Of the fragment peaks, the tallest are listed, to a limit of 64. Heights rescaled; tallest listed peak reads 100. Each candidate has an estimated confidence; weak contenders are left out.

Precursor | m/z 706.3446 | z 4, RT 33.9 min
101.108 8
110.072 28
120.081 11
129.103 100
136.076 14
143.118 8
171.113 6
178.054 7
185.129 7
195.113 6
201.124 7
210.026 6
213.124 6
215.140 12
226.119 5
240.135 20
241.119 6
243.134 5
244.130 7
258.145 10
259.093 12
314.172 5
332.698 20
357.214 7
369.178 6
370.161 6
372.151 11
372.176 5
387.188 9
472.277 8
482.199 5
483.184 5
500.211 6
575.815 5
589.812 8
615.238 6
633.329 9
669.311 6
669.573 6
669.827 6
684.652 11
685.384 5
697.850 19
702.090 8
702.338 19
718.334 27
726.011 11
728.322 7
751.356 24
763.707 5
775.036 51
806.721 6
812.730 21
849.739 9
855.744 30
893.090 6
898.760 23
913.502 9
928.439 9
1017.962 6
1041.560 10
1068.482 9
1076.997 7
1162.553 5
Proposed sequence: KEEIAVTGSGC(cam)FRETSYNESRVRF
Match confidence: good
Calculated monoisotopic mass: 2821.3453 Da
Precursor mass error: +1.4 ppm
Backbone bonds with an ion: 8 of 23
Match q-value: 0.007
Precursor neutral mass: 2821.349 Da
Residues the ladder does not order: G8-E19, S20-F24
Ions assigned:
- 332.698: y5++
- 684.652: y17+++
- 1076.997: y18++
- 718.334: y18+++
- 751.356: y19+++
- 775.036: y20+++
- 812.730: y21+++
- 855.744: y22+++
- 898.760: y23+++
- 258.145: b2
- 387.188: b3
- 1017.962: y17-NH3++
- 1068.482: y18-NH3++
- 240.135: b2-H2O
- 241.119: b2-NH3
- 369.178: b3-H2O
- 370.161: b3-NH3
- 101.108: a1
- 702.090: precursor-NH3++++
- 143.118: internal AV-CO
- 171.113: internal AV
- 185.129: internal IA
- 201.124: internal VT
- 215.140: internal EI-CO
- 243.134: internal EI
- 259.093: internal EE
- 314.172: internal EIA
- 372.176: internal EEI
- 120.081: imm. F
- 136.076: imm. Y
- 702.338: precursor-NH3++++ iso1

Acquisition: The sample was sourced from Macrostomum lignano. Sample conditions: strain: DV1; material: tail tissue; extract: deglycosylated. Digestion enzyme: Lys-N. Measured on Q Exactive (HCD).